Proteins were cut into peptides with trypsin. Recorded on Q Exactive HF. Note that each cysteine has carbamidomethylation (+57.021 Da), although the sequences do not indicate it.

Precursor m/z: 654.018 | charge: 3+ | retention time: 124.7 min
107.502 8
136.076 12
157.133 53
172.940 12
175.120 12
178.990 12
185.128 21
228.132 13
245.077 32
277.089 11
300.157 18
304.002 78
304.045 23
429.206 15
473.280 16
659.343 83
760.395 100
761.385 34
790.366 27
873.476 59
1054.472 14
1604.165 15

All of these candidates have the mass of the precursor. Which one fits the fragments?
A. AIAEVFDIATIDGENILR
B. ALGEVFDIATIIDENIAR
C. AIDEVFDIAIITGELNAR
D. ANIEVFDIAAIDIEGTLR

Choice C (AIDEVFDIAIITGELNAR). For the b and y ions, the match counts are 2 for A, 3 for B, 9 for C and 1 for D.

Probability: 99%
Fragment ions: 157.133: a2 | 175.120: y1 | 185.128: b2 | 228.132: int LN | 245.077: int DE | 300.157: b3 | 429.206: b4 | 473.280: y4 | 659.343: y6 | 760.395: y7 | 790.366: b7 | 873.476: y8